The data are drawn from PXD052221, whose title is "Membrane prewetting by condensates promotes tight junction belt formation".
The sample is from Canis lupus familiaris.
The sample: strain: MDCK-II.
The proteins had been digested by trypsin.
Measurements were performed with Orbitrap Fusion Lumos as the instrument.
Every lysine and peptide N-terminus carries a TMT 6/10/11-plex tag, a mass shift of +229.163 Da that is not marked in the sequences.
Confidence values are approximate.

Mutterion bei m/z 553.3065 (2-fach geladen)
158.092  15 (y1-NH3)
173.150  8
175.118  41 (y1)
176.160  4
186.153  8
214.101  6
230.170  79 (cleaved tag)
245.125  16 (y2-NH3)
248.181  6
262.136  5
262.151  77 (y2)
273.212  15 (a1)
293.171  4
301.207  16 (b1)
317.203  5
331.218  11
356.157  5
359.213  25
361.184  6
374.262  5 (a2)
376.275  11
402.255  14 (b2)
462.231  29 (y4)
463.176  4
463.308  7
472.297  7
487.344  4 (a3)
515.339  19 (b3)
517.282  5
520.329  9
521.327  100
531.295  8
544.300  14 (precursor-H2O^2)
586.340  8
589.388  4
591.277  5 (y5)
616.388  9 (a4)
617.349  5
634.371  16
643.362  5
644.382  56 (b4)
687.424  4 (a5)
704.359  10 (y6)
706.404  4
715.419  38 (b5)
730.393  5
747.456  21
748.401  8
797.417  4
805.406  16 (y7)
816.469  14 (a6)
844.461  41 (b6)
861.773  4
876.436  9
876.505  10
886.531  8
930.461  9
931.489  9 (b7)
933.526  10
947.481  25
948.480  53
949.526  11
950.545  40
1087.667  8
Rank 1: ATLEAESR
Estimated probability: 0.99
Could also be: none in contention
Theoretical neutral mass: 1104.5978 Da; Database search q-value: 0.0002; Observed mass: 1104.598 Da